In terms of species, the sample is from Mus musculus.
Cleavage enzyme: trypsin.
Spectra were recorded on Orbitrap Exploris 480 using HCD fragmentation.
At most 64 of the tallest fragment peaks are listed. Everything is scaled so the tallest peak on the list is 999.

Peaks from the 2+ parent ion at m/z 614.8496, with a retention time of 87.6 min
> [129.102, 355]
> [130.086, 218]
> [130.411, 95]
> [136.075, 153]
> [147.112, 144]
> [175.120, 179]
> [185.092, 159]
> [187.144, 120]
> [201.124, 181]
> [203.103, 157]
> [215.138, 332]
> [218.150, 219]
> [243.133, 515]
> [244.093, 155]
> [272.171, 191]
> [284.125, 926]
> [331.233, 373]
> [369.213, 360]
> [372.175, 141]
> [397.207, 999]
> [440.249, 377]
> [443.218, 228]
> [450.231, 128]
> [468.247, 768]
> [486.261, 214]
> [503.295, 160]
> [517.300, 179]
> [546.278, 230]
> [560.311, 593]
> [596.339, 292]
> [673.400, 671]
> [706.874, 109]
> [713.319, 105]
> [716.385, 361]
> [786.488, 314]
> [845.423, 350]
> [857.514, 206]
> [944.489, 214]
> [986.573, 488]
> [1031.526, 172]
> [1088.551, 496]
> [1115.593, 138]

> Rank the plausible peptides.
LEEAILGSIGAR
Confidence: 0.99

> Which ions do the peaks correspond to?
mz,ion
673.400,y7
560.311,y6
243.133,b2
986.573,y10
215.138,a2
786.488,y8
443.218,b4
486.261,y5-NH3
857.514,y9
175.120,y1
503.295,y5
372.175,b3
1115.593,y11
Another precursor seems to contribute: TTIVENVGSVEGLAYHR, charge 3, m/z 615.66; its peaks: b2 203.103, y4 546.278, y6 716.385, y7 845.423, y9 1031.526, y10 1088.551